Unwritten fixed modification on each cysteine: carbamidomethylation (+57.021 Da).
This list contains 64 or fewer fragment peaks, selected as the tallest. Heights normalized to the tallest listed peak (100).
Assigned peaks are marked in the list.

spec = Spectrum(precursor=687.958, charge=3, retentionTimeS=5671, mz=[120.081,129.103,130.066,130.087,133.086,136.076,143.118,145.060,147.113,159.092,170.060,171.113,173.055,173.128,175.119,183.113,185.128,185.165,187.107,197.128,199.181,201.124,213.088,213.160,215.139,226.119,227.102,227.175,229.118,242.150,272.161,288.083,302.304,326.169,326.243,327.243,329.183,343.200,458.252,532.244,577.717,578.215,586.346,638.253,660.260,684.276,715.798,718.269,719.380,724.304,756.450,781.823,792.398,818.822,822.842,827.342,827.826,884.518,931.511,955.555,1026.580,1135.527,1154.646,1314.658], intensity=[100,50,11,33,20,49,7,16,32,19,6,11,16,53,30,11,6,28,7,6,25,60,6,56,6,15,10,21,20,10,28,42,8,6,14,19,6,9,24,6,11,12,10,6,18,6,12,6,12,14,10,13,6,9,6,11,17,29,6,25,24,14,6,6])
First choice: no peptide assigned
Neutral mass: 2060.852 Da

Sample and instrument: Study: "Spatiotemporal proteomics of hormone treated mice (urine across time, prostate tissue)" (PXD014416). The sample was prepared from Mus musculus. The sample: material: prostate; treatment: untreated; time: 8 weeks. Digest: trypsin. Mass spectrometer Q Exactive, fragmentation HCD.